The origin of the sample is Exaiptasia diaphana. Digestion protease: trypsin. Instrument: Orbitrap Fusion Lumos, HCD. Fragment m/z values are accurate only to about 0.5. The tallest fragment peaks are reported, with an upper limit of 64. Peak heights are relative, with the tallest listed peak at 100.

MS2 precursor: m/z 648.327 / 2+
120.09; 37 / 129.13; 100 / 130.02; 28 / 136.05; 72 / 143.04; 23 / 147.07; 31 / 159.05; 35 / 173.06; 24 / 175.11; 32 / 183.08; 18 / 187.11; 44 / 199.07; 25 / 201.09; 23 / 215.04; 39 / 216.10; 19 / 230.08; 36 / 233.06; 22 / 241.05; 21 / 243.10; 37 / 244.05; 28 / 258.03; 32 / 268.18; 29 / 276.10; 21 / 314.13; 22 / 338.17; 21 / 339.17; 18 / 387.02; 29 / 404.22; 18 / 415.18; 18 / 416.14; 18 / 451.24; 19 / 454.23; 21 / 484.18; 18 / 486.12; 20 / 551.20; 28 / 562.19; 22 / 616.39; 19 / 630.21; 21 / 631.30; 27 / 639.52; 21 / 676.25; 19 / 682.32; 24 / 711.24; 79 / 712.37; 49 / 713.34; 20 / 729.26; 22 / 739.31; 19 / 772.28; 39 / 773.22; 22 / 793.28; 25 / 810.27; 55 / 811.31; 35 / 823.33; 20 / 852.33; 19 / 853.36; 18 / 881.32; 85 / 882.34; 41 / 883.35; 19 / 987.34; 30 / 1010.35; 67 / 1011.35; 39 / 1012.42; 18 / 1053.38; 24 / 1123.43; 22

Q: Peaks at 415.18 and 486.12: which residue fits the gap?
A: The two peaks differ by 70.94; this matches alanine (A), residue mass 71.04.

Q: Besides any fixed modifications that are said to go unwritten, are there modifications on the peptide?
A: Yep: carbamidomethylation on C7.

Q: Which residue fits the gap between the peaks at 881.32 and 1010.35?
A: Peak-to-peak difference 129.03; matches glutamate (E), residue mass 129.04.

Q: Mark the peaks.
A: 175.11 [y1+ +R] | 276.10 [y2+ +T] | 404.22 [y3+ +Q] | 551.20 [y4+ +F] | 711.24 [y5+ +C[Carbamidomethyl]] | 810.27 [y6+ +V] | 881.32 [y7+ +A] | 1010.35 [y8+ +E] | 1123.43 [y9+ +L] | 562.19 [y9++] | 173.06 [b2+ +AT] | 415.18 [b4+ +LE] | 486.12 [b5+ +A] | 793.28 [y6-NH3+] | 258.03 [a3+] | 639.52 [p-H2O++] | 120.09 [immonium F] | 811.31 [y6+ iso1] | 882.34 [y7+ iso1] | 1011.35 [y8+ iso1]

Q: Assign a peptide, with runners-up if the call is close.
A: ATLEAVC[Carbamidomethyl]FQTR 99%